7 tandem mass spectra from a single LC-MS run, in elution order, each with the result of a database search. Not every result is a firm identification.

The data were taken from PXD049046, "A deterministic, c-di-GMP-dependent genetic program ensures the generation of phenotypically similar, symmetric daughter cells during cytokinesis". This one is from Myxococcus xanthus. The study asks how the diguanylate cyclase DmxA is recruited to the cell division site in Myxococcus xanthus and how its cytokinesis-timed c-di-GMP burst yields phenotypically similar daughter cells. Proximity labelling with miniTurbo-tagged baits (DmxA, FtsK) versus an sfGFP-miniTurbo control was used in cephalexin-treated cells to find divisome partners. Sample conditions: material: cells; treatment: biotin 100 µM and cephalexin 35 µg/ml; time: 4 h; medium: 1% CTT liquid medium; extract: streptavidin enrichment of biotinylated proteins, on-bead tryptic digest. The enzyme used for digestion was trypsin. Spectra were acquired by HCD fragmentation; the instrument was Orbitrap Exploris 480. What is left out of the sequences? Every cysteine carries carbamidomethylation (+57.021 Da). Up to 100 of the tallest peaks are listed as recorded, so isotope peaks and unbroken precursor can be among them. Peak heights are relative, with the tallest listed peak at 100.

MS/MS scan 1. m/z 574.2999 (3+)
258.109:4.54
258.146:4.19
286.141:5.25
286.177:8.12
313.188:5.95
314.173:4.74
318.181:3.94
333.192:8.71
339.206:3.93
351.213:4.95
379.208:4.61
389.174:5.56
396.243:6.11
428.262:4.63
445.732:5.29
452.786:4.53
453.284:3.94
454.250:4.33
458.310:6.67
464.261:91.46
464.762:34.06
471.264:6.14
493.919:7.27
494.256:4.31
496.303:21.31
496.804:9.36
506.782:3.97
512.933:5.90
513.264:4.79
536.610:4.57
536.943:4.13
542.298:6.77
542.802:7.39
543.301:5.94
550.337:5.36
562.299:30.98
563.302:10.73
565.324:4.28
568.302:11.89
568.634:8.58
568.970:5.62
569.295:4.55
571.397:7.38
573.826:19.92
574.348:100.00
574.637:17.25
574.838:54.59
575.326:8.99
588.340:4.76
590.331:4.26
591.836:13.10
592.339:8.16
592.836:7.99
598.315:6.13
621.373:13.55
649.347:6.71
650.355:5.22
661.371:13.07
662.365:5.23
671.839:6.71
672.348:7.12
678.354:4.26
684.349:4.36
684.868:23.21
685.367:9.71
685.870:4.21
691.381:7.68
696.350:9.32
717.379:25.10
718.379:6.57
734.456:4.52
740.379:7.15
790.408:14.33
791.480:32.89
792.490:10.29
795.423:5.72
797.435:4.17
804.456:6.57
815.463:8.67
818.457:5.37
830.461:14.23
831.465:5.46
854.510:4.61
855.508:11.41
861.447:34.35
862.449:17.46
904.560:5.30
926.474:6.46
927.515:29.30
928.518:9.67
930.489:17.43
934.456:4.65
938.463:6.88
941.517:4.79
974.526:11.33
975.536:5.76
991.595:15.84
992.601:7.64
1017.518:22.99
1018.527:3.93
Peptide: LAGHFASLEVQNHAAR (probable)
Mass error: -1.5 ppm; Bonds covered: 11 of 15; Stretches of unproven order: A6-S7, H13-R16
Labelled peaks: 454.250 y4, 568.302 y5, 696.350 y6, 795.423 y7, 598.315 y11^2, 671.839 y12^2, 740.379 y13^2, 493.919 y13^3, 512.933 y14^3, 536.610 y15^3, 379.208 b4, 684.349 b7, 797.435 b8, 926.474 b9, 351.213 a4, 494.256 y13^3 13C, 513.264 y14^3 13C, 536.943 y15^3 13C
Likely co-fragmented peptide: TAIAEVPFGGGK [z=2] - 286.177 b3, 318.181 y4, 562.299 y6, 661.371 y7, 790.408 y8, 861.447 y9

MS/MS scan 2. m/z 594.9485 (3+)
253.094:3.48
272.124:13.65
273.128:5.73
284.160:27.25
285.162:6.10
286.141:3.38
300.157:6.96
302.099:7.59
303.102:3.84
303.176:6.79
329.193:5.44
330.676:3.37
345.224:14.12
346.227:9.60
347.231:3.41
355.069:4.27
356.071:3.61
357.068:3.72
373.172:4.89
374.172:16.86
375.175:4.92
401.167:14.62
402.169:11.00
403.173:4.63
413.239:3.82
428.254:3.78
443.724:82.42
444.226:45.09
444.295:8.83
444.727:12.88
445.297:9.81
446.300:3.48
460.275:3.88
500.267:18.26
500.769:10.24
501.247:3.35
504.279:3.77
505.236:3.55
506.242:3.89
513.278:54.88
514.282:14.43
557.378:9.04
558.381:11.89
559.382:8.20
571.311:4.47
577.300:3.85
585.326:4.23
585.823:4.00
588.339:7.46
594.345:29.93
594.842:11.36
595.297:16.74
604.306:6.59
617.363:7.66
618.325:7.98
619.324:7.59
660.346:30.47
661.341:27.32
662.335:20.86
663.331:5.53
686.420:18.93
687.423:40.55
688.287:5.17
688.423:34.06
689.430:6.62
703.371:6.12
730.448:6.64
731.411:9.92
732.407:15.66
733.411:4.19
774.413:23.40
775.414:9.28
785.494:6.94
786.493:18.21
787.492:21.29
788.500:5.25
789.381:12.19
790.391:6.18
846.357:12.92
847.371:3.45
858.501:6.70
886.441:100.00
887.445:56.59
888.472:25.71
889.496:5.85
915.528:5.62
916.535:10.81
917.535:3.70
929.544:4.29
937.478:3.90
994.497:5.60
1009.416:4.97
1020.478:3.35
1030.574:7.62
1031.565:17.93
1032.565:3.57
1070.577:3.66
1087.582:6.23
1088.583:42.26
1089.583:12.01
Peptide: EDRDTATGYWQEALK (probable)
Mass error: +0.9 ppm; Bonds covered: 6 of 14; Stretches of unproven order: E1-A6, E12-K15
Labelled peaks: 460.275 y4, 588.339 y5, 774.413 y6, 937.478 y7, 994.497 y8, 688.287 b6, 846.357 b8, 1009.416 b9, 571.311 y5-NH3, 775.414 y6 13C
Likely co-fragmented peptide: TSLPEFPSPGR [z=2] - 329.193 y3, 513.278 y5, 660.346 y6, 886.441 y8

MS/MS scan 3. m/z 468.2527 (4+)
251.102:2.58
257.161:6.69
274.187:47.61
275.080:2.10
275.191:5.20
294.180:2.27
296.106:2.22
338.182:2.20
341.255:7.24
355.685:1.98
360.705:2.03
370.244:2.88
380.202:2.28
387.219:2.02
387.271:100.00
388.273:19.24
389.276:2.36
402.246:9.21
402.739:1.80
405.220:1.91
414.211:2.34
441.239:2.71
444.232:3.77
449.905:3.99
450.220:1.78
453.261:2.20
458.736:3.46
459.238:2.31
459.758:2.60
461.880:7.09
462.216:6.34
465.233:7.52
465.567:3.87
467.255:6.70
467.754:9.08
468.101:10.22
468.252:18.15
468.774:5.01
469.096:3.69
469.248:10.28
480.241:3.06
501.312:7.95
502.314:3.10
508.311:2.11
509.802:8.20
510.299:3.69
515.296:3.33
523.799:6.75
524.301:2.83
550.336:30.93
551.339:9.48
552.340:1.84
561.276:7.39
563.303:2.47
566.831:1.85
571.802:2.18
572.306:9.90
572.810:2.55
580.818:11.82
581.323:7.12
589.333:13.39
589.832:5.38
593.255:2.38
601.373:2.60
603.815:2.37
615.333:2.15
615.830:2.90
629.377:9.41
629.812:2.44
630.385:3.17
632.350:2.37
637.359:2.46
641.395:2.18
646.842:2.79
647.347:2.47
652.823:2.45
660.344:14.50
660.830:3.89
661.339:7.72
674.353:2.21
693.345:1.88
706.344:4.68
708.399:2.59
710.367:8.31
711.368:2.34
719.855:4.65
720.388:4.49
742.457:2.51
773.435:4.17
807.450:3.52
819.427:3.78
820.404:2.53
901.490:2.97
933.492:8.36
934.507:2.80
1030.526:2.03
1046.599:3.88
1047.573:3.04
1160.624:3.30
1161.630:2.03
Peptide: KVLGKDYELNCYLVR (confident)
Mass error: -0.1 ppm; Bonds covered: 9 of 14; Stretches of unproven order: K1-L3, G4-D6, V14-R15
Labelled peaks: 274.187 y2, 387.271 y3, 550.336 y4, 710.367 y5, 355.685 y5^2, 341.255 b3, 641.395 b6, 402.739 b7^2, 933.492 b8, 1046.599 b9, 523.799 b9^2, 1160.624 b10, 580.818 b10^2, 660.830 b11^2, 257.161 y2-NH3, 370.244 y3-NH3, 693.345 y5-NH3, 458.736 b8-NH3^2, 572.306 b10-NH3^2, 468.252 p^4, 275.080 int NC, 275.191 y2 13C, 388.273 y3 13C, 389.276 y3 13C2, 459.238 b8-NH3^2 13C, 524.301 b9^2 13C, 551.339 y4 13C, 552.340 y4 13C2, 572.810 b10-NH3^2 13C, 581.323 b10^2 13C, 711.368 y5 13C, 1161.630 b10 13C
Likely co-fragmented peptide: RGAEFVIQVGAVR [z=3] - 402.246 y4, 414.211 b4, 501.312 y5, 561.276 b5, 629.377 y6, 660.344 b6, 742.457 y7, 773.435 b7, 901.490 b8

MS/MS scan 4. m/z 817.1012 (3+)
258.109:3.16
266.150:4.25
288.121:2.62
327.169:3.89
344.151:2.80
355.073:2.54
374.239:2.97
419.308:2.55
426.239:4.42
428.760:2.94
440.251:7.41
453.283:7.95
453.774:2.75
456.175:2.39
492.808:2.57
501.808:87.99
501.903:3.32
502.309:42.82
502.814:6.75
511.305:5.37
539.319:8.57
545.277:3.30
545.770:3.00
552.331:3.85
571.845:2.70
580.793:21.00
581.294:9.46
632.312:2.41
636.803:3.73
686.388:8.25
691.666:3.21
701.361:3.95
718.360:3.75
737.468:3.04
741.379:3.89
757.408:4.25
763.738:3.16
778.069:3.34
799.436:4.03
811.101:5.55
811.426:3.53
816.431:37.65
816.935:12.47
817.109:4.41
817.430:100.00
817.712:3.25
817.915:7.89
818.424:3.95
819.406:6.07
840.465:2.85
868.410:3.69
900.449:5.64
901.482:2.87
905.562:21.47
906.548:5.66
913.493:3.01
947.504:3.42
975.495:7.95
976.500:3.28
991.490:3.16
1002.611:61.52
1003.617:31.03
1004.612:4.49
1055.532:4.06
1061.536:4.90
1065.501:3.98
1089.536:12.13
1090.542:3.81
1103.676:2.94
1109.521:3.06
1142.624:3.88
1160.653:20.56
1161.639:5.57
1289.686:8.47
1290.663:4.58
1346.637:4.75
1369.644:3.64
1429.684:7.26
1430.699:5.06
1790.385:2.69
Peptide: VPGTAIFMTGNAEGTPPALLHNLK (probable)
Mass error: -0.7 ppm; Bonds covered: 11 of 23; Organism: Myxococcus xanthus; Stretches of unproven order: V1-A5, M8-G10, A12-G14, P17-A18, N22-K24
Labelled peaks: 374.239 y3, 511.305 y4, 737.468 y6, 905.562 y8, 453.283 y8^2, 1002.611 y9, 501.808 y9^2, 1103.676 y10, 552.331 y10^2, 426.239 b5, 539.319 b6, 686.388 b7, 975.495 b10, 1089.536 b11, 1346.637 b14, 571.845 y11-H2O^2, 757.408 y15-H2O^2, 900.449 b9-H2O, 1429.684 b15-H2O, 947.504 a10, 811.101 p-H2O^3, 258.109 int AEG, 266.150 int PPA, 288.121 int EGT, 327.169 int PGTA, 440.251 int PGTAI, 502.309 y9^2 13C, 502.814 y9^2 13C2, 976.500 b10 13C, 1003.617 y9 13C, 1004.612 y9 13C2, 1090.542 b11 13C, 1430.699 b15-H2O 13C

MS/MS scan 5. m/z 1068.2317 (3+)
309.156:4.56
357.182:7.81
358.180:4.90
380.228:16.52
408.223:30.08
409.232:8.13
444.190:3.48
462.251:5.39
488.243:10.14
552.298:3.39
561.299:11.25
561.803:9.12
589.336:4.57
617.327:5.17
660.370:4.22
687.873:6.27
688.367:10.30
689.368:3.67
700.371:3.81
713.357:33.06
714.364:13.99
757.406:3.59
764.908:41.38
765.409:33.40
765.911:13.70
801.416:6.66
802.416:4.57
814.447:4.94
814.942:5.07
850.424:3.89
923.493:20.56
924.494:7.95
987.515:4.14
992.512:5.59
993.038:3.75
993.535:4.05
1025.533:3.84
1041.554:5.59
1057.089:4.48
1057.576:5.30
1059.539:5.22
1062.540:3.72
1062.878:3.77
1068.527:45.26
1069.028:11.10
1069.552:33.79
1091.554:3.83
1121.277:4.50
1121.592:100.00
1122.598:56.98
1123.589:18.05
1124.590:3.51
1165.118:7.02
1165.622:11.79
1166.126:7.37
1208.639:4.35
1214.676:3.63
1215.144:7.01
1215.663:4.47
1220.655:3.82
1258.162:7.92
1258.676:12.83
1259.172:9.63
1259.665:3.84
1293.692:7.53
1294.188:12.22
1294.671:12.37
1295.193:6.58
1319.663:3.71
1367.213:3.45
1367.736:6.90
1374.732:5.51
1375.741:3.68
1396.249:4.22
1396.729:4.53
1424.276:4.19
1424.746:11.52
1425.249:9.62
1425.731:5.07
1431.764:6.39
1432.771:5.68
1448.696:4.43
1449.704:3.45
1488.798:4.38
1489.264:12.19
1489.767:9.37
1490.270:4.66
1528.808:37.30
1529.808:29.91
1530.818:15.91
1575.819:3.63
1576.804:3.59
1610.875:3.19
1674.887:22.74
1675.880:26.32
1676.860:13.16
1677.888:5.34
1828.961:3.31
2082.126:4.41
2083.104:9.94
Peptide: LLEGGFASVTDKPLM[+15.9949]VPGPGVPTPIPQPSER (confident)
Mass error: -0.3 ppm; Bonds covered: 15 of 30; Organism: Myxococcus xanthus; Stretches of unproven order: L1-G5, S8-V9, T10-D11, P13-M15, P19-G20, P22-T23, P24-I25, P26-Q27, P28-R31
Labelled peaks: 488.243 y4, 713.357 y6, 357.182 y6^2, 923.493 y8, 462.251 y8^2, 1121.592 y10, 561.299 y10^2, 1220.655 y11, 1374.732 y13, 687.873 y13^2, 1431.764 y14, 1528.808 y15, 764.908 y15^2, 814.447 y16^2, 993.038 y19^2, 1057.089 y20^2, 1165.118 y22^2, 1258.162 y24^2, 1293.692 y25^2, 1367.213 y26^2, 617.327 b6, 688.367 b7, 1575.819 b15, 1674.887 b16, 1828.961 b18, 2082.126 b21, 1041.554 b21^2, 552.298 y10-H2O^2, 1610.875 y16-NH3, 589.336 a6, 660.370 a7, 1062.540 p-NH3^3, 309.156 int PGPG, 358.180 int PLM[+15.9949], 408.223 int PGPGV, 561.803 y10^2 13C, 689.368 b7 13C, 714.364 y6 13C, 765.409 y15^2 13C, 765.911 y15^2 13C2, 814.942 y16^2 13C, 924.494 y8 13C, 993.535 y19^2 13C, 1062.878 p-NH3^3 13C, 1122.598 y10 13C, 1165.622 y22^2 13C, 1166.126 y22^2 13C2, 1294.188 y25^2 13C, 1375.741 y13 13C, 1432.771 y14 13C, 1529.808 y15 13C, 1530.818 y15 13C2, 1675.880 b16 13C

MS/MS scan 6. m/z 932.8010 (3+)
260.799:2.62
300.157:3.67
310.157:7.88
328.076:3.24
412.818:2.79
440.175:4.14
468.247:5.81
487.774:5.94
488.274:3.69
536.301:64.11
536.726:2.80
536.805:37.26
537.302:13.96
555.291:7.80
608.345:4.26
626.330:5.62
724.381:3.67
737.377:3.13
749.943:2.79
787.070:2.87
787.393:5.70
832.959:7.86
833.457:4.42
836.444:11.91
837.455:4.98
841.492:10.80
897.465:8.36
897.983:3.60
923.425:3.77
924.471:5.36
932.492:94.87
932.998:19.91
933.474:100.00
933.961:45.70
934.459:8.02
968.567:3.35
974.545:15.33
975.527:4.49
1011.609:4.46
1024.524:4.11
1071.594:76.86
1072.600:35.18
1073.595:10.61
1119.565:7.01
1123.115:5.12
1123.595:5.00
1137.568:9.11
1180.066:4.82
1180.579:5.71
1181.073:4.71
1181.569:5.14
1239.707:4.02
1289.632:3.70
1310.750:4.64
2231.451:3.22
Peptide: VEAPAPSAIAETPGSESMPPFGNLALSR (possible)
Labelled peaks: 974.545 y9, 487.774 y9^2, 1071.594 y10, 536.301 y10^2, 300.157 b3, 468.247 b5, 836.444 b9, 1137.568 b12, 1119.565 b12-H2O, 537.302 int PAPSAI, 626.330 int PPFGNL, 488.274 y9^2 13C, 536.805 y10^2 13C, 837.455 b9 13C, 1072.600 y10 13C, 1073.595 y10 13C2

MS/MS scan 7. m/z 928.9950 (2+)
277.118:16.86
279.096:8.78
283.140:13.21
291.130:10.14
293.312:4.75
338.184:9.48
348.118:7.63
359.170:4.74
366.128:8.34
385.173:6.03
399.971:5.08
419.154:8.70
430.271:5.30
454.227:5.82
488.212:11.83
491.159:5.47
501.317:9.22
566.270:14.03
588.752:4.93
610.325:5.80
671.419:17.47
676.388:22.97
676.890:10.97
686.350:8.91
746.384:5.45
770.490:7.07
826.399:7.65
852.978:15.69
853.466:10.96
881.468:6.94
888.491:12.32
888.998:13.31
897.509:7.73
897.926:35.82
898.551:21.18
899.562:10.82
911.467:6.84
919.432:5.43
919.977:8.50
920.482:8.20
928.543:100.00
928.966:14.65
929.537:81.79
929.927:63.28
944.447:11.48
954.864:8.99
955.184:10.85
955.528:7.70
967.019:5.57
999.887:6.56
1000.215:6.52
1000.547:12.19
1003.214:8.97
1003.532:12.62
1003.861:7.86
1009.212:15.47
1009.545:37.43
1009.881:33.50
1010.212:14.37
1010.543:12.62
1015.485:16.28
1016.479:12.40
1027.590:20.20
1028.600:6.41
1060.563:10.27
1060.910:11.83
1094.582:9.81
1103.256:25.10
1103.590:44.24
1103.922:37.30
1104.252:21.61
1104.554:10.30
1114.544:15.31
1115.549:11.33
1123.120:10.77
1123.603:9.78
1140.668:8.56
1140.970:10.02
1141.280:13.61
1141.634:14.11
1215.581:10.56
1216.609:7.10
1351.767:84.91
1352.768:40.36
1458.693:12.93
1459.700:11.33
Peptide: FEAGTPNLEGAVGLAAAIR (confident)
Mass error: -2.0 ppm; Bonds covered: 9 of 18; Stretches of unproven order: F1-E2, A3-T5, P6-N7, G10-A11, G13-L14, A16-R19
Labelled peaks: 430.271 y4, 501.317 y5, 671.419 y7, 770.490 y8, 898.551 y10, 1027.590 y11, 1140.668 y12, 1351.767 y14, 676.388 y14^2, 277.118 b2, 488.212 b5-H2O, 919.977 p-H2O^2, 454.227 int PNLE, 676.890 y14^2 13C, 899.562 y10 13C, 920.482 p-H2O^2 13C, 1028.600 y11 13C, 1352.768 y14 13C